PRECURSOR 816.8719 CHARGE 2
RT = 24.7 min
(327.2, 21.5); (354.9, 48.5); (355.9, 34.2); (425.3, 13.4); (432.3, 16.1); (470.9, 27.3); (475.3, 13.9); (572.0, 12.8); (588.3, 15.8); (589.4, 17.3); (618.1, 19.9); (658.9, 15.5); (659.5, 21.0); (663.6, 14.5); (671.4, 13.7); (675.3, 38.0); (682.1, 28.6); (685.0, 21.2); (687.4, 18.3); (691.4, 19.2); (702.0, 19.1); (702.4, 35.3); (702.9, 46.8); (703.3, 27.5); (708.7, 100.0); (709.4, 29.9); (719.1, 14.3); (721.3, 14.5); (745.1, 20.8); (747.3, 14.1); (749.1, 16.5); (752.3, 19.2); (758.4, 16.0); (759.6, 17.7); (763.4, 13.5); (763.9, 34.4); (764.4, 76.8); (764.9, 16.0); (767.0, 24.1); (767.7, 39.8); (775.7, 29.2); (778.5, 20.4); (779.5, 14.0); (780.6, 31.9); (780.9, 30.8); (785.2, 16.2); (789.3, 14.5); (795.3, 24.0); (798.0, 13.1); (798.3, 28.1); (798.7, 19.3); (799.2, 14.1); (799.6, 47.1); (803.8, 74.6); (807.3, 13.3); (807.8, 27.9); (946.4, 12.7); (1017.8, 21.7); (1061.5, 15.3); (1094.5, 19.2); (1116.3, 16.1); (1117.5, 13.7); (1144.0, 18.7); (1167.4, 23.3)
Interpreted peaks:
y3	432.3
y6	675.3
y9	946.4
y10	1061.5
y13²⁺	708.7
b6	687.4
b7	758.4
b4-H2O	425.3
prec-H2O²⁺	807.8
Proposed peptides:
  SEPEEDATVGGEEKR [confident]
PTMs: none
Error: +1.1 ppm
Explained intensity: 16%
Precursor neutral mass: 1631.729 Da
Residues whose order the peaks leave open: S1-E2, P3-E5, T8-V9, G10-E12, E13-R15

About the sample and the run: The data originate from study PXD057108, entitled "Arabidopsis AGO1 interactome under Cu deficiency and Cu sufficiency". organism=Arabidopsis thaliana. The sample: strain: Col-0; material: seedlings; time: 12 days growth; extract: Strep-Tactin affinity purification of TST-AGO1 complexes. The peptides result from digestion with trypsin. The mass spectrometer used was Orbitrap Fusion, with CID as the fragmentation method. Expect fragment mass errors of up to 0.5 m/z.